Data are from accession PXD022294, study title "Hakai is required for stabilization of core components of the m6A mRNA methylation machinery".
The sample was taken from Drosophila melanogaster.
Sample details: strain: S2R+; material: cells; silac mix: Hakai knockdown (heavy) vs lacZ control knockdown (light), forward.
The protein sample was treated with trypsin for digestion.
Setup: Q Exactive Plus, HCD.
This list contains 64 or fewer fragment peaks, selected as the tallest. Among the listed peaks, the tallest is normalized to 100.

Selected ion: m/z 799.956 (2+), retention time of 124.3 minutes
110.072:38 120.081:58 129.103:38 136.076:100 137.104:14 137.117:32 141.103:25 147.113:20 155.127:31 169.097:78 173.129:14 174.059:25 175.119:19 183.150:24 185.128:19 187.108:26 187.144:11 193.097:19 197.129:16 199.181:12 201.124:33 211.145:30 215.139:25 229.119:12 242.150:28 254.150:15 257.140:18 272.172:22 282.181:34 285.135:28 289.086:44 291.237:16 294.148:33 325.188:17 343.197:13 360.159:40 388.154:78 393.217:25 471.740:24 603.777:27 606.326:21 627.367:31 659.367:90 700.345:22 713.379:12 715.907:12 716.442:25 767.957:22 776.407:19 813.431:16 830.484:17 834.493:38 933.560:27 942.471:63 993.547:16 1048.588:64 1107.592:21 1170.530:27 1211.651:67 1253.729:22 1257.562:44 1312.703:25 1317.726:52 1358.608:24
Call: APLPLNYNPLLVM[+15.9949]K
Match confidence: very strong, 99%
Alternative assignments: nothing close
Theoretical neutral mass: 1597.8902 Da
Cleavages seen: 9 of 13
Annotated peaks: [(129.10, "y1-H2O"), (136.08, "Y immonium"), (141.10, "a2"), (147.11, "y1"), (169.10, "b2"), (282.18, "b3"), (294.15, "y2"), (325.19, "internal-PLN"), (393.22, "y3"), (627.37, "y11-CH4SO²⁺"), (659.37, "y11²⁺"), (715.91, "y12²⁺"), (716.44, "y6"), (767.96, "precursor-CH4SO²⁺"), (830.48, "y7"), (993.55, "y8"), (1107.59, "y9"), (1253.73, "y11-CH4SO"), (1317.73, "y11")]